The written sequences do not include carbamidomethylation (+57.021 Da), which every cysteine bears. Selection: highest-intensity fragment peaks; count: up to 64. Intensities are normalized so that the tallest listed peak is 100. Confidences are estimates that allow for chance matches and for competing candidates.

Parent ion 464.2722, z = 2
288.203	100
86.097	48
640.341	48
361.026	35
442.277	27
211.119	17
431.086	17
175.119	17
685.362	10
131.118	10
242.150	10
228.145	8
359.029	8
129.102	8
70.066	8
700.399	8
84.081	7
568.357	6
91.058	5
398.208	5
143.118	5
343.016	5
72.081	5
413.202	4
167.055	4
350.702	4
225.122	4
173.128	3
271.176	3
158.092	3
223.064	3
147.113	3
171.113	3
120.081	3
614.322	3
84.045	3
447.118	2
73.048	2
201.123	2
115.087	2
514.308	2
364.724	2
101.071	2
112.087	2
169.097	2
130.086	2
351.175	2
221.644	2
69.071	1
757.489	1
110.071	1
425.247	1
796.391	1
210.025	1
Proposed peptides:
* ARPTVDIR (more likely than not)
Annotated peaks: 70.066 immonium P; 72.081 immonium V; 86.097 immonium L/I; 112.087 immonium R-NH3; 158.092 y_1-NH3; 173.128 int. TV-CO; 175.119 y_1; 201.123 int. TV; 211.119 b_2-NH3; 228.145 b_2; 271.176 y_2-NH3; 288.203 y_2; 350.702 y_6²⁺; 413.202 int. PTVD; 640.341 b_6; 700.399 y_6

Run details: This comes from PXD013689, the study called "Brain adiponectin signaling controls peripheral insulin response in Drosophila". Organism of origin: Drosophila melanogaster. Co-immunoprecipitation mass spectrometry was used to find endogenous interactors of the Drosophila adiponectin receptor (AdipoR). Myc-tagged AdipoR was pulled down with anti-Myc beads from larvae that express it ubiquitously. Wild-type larvae and larvae expressing an unrelated Myc-tagged seven-pass membrane protein (Smo-myc) served as negative controls, and co-expression with human adiponectin served as a positive control, each in triplicate. Sample details: material: whole larvae lysate; extract: anti-Myc immunoprecipitation. The protease used was trypsin. Instrument: Q Exactive.